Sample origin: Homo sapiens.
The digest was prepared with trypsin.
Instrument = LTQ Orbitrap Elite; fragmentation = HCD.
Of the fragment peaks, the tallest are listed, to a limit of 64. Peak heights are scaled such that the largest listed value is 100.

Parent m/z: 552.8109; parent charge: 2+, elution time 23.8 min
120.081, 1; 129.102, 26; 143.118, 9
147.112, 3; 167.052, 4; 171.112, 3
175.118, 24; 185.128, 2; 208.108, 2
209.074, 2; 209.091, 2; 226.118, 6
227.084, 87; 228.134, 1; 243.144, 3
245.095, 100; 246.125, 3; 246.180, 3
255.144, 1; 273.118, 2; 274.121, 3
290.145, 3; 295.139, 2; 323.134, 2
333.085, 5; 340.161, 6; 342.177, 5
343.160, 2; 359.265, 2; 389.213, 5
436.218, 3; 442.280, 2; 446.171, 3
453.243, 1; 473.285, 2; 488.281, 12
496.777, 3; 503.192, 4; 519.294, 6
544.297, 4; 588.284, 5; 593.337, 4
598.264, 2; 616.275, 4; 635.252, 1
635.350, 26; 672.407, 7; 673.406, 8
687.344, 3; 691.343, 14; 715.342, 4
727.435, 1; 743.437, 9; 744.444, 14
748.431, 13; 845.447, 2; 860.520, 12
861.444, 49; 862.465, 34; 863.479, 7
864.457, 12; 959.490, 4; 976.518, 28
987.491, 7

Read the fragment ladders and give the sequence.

The precursor is at m/z 552.8109, its charge is 2+, and its neutral mass is 1103.607 Da.

y ions: C-terminus first, starting mass water plus a proton (19.018):
y1 175.118: +156.100 = R
y2 290.145: +115.027 = D
y3 389.213: +99.068 = V
y4 488.281: +99.068 = V
y5 635.350: +147.069 = F
y6 748.431: +113.081 = L/I
y8 976.518: +228.087 = a gap consistent with M + P, or N + N
From the last y ion to the whole peptide (MH+): 128.10 = K

From these steps alone: K{228.087}LFVVDR. L is written for L/I.

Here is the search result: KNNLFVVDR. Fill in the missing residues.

228.087 = NN (calculated 228.086)
Peptide mass: 1103.609 Da (calculated).

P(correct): 0.99
Peak labels: 976.518 y8, 635.350 y5, 175.118 y1, 748.431 y6, 488.281 y4, 226.118 b2-NH3, 340.161 b3-NH3, 389.213 y3, 342.177 int(NNL), 959.490 y8-NH3, 544.297 precursor-NH3++, 243.144 b2, 290.145 y2, 845.447 y7-NH3, 273.118 y2-NH3, 120.081 immonium F, 453.243 b4-NH3